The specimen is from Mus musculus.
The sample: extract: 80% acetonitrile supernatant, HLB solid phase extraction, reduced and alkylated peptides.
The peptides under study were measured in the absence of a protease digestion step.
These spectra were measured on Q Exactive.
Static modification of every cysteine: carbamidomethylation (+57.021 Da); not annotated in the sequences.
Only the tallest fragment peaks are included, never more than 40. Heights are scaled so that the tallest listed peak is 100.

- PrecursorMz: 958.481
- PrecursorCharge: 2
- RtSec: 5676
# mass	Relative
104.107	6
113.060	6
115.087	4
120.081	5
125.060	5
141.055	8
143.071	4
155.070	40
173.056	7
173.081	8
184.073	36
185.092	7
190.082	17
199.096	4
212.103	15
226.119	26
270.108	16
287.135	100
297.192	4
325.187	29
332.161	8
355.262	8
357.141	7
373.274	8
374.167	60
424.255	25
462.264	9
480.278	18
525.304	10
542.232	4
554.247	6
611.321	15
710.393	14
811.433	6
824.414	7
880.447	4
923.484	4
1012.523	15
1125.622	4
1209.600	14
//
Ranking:
- [Acetyl]-MIPQVVTSETVAMISPNG	fairly high
Chemical formula: C82H138N20O28S2
Calculated monoisotopic mass: 1914.9431 Da
Explained intensity: 59%
Cleavages seen: 6 of 17
Protein: Membrane-spanning 4-domains subfamily A member 6B (Ms4a6b, Q99N09)
Position in protein: 1-18
Taxon: Mus musculus
Order taken from the database: M1-V5, S8-I14, N17-G18
Marked peaks: y2-NH3 (173.056), internal SP (185.092), y2 (190.082), internal PN (212.103), internal PQ (226.119), y3-NH3 (270.108), y3 (287.135), internal PQV (325.187), y4-NH3 (357.141), y4 (374.167), internal PQVV (424.255), internal PQVVT (525.304), b5 (611.321), b6 (710.393), b7 (811.433)